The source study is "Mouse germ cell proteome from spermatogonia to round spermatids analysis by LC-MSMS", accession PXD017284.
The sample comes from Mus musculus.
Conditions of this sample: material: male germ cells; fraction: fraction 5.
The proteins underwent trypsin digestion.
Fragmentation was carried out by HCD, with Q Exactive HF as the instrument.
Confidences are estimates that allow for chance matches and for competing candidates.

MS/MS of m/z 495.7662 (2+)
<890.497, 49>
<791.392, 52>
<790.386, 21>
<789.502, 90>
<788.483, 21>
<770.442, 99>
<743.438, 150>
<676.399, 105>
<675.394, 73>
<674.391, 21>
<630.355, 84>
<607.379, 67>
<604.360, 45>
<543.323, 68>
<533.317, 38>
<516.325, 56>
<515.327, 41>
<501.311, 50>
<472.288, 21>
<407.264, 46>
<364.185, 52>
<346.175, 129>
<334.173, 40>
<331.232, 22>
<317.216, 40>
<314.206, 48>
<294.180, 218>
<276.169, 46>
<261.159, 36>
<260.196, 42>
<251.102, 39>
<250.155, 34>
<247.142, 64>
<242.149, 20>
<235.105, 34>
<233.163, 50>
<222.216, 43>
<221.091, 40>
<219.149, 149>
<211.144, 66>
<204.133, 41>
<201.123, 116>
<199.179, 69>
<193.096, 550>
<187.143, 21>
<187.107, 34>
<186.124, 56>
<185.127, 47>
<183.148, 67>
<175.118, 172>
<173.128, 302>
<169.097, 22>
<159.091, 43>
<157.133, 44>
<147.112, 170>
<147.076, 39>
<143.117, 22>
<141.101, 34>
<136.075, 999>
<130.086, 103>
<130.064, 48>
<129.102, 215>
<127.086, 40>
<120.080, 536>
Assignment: GYYSLIFK
Match confidence: 0.98
Other contenders: n/a
Mods: none
Monoisotopic mass: 989.5222 Da
Precursor error: -4.4 ppm
Intensity explained: 62%
Species: Mus musculus
Peaks accounted for:
136.075: Imm-Y
193.096: a2
120.080: Imm-F
173.128: internal SL-CO
294.180: y2
129.102: y1-H2O
147.112: y1
346.175: internal YSL-H2O
201.123: internal SL
130.086: y1-NH3
770.442: y6
607.379: y5
364.185: internal YSL
233.163: internal IF-CO
314.206: internal SLI
276.169: y2-H2O
407.264: y3
221.091: b2
251.102: internal YS
261.159: internal IF